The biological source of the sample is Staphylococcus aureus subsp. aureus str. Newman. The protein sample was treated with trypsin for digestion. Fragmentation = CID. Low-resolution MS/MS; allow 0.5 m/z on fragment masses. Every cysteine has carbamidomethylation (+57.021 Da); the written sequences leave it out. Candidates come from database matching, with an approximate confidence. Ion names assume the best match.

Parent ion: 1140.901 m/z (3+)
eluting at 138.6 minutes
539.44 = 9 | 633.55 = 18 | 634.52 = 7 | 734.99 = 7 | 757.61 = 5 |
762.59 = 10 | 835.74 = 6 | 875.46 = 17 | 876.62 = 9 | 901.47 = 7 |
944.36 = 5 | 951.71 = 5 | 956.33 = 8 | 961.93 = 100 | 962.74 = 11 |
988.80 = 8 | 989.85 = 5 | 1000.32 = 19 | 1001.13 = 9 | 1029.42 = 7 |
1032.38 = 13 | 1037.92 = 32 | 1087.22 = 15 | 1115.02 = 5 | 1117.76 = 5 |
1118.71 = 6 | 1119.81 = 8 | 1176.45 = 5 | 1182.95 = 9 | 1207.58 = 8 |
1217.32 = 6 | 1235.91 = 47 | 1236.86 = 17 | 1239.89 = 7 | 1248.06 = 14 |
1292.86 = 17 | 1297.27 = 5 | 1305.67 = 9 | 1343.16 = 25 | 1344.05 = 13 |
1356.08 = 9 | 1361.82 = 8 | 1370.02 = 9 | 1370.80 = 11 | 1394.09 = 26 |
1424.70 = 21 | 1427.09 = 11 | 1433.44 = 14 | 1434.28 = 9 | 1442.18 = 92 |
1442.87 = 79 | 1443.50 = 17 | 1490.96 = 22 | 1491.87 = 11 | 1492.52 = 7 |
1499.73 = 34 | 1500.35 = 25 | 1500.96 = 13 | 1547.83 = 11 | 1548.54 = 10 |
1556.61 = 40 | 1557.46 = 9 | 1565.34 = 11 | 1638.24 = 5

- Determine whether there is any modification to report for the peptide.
  The answer is no.

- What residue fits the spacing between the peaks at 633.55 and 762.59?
  Observed difference: 129.04. Matching residue: glutamate (E). Residue mass: 129.04.

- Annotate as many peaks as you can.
  961.93 = y25³⁺, 1442.18 = y25²⁺, 1442.87 = b25²⁺, 1235.91 = y21²⁺, 1499.73 = y26²⁺, 1037.92 = y27³⁺, 1343.16 = y23²⁺, 633.55 = y5, 875.46 = y7, 762.59 = y6, 539.44 = b4, 876.62 = y7 isotope, 988.80 = y8, 634.52 = y5 isotope, 1029.42 = y16²⁺, 1217.32 = b21²⁺, 989.85 = y8 isotope, 1176.45 = b11-H2O, 1117.76 = y9, 951.71 = b8

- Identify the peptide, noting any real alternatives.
  YFIDPTTLGEGGLKEYFENEELIEPFNKK
Conf.: high, 99%

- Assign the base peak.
  The ion at m/z 961.93 is y25³⁺, corresponding to the last 25 residues (PTTLGEGGLKEYFENEELIEPFNKK), charge 3+.

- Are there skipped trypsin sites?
  Missed cleavages: 2; C-terminal to K14 and K28.

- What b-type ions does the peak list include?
  b4, b8, b21 and b25.